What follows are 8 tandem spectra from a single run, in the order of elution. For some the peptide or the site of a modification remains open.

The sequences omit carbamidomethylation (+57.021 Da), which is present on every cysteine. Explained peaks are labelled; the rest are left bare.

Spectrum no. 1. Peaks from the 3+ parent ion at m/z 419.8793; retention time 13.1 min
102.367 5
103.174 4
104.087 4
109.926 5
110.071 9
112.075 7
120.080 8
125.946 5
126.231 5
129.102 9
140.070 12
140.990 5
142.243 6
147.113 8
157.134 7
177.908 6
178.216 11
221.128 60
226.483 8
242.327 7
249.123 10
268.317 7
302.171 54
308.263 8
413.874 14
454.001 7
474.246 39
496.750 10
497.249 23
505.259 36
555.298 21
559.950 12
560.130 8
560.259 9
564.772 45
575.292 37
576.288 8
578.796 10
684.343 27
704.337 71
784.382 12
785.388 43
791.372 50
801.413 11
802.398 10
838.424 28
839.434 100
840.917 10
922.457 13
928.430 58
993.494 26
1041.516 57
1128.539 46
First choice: unknown

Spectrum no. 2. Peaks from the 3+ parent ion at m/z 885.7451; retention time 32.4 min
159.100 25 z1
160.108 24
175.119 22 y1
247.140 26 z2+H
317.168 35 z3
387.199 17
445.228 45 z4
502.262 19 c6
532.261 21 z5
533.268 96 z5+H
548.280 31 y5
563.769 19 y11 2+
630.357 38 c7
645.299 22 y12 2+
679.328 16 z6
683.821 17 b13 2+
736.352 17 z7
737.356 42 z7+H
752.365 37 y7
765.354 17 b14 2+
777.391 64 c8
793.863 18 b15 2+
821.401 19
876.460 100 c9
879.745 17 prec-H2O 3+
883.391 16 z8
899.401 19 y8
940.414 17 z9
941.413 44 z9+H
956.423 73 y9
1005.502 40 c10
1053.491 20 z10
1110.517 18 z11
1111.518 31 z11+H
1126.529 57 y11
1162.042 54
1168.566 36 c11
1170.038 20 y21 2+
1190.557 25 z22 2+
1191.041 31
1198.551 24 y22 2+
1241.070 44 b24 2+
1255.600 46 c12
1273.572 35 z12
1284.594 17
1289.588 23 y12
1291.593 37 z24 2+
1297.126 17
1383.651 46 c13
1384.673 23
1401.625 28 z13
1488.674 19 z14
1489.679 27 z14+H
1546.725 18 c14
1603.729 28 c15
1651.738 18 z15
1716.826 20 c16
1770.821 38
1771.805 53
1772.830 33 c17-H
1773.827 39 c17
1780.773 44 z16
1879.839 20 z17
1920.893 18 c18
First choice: GTTGAPKM[Oxidation]VEYSQYGLGM[Oxidation]GFSQASR
Posterior probability: 0.99
Formula: C113H175N31O39S2
Bond coverage: 21 of 24
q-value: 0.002

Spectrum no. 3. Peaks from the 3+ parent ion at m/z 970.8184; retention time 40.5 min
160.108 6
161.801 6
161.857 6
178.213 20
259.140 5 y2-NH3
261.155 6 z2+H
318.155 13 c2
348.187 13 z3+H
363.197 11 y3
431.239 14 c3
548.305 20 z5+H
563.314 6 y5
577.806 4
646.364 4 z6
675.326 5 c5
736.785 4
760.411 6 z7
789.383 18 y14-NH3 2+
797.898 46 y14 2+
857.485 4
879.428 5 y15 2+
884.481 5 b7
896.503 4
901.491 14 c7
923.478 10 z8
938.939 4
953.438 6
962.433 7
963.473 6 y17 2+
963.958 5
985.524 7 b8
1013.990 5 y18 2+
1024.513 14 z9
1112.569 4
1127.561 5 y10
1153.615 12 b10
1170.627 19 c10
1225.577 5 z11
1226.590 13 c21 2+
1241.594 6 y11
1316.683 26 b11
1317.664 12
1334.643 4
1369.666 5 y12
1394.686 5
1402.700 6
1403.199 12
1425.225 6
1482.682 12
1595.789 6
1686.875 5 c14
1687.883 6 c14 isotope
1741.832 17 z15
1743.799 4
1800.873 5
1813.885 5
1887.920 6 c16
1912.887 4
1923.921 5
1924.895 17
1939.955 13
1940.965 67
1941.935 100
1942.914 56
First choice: YHLM[Oxidation]PIITPAYPQQNSTYNVSISTR
Posterior probability: 0.99
Formula: C130H200N34O40S
Bond coverage: 17 of 24
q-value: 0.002

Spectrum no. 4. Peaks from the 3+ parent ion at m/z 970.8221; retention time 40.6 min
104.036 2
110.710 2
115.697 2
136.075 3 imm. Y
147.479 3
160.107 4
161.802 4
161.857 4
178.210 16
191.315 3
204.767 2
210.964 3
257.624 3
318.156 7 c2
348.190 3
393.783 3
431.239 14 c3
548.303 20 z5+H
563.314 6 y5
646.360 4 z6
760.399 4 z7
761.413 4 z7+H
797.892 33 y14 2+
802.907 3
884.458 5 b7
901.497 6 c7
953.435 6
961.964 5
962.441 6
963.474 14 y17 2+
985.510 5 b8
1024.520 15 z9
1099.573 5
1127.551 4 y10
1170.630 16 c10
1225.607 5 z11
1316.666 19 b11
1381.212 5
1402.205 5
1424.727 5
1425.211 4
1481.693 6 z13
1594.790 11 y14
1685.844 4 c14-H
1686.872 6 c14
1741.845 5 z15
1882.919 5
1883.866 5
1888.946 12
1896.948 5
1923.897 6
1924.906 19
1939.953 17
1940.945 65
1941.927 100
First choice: YHLM[Oxidation]PIITPAYPQQNSTYNVSISTR
Posterior probability: 0.99
Formula: C130H200N34O40S
Bond coverage: 13 of 24
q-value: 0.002

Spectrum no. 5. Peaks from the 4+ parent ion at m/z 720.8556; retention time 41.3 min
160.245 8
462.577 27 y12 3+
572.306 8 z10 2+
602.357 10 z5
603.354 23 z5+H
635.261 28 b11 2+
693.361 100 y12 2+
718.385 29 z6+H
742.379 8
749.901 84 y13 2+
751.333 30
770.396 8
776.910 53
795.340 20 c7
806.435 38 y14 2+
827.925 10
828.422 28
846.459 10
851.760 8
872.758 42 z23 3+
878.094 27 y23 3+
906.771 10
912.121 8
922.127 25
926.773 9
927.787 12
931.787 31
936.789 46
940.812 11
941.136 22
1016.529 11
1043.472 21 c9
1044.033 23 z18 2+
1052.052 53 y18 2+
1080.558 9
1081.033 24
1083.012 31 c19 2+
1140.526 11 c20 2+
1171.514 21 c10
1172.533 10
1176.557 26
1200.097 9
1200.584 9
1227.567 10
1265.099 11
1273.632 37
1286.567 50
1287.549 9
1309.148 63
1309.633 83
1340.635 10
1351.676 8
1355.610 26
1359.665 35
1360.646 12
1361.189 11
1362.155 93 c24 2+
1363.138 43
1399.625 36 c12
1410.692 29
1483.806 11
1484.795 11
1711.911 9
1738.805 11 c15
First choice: FTAM[Oxidation]SSHFTQDLLPEQGIQDAFPKR
Posterior probability: 0.90
Formula: C128H194N34O40S
Bond coverage: 11 of 24
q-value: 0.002

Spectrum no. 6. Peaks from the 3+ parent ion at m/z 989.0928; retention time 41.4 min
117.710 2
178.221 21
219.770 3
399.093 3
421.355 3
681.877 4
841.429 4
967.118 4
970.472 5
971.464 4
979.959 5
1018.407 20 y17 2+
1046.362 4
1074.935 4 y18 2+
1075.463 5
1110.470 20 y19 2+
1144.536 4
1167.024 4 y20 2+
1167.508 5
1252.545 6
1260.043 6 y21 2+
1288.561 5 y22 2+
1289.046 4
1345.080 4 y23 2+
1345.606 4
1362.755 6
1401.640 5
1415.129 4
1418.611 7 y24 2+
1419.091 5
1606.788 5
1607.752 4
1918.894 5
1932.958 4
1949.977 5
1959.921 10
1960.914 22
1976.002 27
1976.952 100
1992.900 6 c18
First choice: EM[Oxidation]IGWIALGQNSSGEEEQDHWEEM[Oxidation]K
Posterior probability: 0.90
Formula: C125H185N33O47S2
Bond coverage: 9 of 24
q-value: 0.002

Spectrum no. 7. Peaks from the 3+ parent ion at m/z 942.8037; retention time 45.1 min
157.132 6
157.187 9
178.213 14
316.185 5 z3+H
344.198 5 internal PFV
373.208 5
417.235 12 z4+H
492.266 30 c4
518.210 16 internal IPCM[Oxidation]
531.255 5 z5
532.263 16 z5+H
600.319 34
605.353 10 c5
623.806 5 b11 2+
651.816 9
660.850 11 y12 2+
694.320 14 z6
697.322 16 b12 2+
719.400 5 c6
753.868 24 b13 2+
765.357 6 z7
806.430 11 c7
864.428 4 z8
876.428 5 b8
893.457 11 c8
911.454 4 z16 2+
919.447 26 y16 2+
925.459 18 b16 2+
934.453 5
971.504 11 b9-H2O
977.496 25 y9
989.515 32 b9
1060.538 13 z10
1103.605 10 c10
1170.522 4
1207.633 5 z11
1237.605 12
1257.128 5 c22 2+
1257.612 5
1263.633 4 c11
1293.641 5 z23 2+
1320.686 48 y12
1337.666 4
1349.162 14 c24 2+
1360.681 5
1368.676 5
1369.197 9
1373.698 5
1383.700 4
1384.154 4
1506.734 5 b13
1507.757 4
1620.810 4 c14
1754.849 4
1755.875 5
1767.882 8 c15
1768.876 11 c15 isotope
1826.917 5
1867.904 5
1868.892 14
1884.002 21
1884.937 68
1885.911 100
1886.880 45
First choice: HSLHLNSSIPCM[Oxidation]IPFVPVAYDTSPK
Posterior probability: 0.99
Formula: C127H196N32O37S2
Bond coverage: 20 of 24
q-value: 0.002

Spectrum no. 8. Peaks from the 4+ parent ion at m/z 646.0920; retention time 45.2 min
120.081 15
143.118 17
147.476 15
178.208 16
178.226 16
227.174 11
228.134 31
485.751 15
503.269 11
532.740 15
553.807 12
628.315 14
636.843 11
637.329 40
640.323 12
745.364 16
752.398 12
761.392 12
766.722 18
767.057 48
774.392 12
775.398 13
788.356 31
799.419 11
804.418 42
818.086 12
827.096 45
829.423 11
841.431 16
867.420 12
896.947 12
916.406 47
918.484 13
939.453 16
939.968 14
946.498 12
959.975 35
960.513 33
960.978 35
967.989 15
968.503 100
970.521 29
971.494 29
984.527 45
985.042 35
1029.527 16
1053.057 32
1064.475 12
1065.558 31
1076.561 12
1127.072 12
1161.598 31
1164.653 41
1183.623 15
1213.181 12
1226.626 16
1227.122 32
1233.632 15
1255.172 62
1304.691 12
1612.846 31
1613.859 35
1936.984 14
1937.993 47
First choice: not identified

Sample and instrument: Fragmentation was carried out by EThcD, with Orbitrap Fusion ETD as the instrument. No biological sample was used; the peptides were synthesised.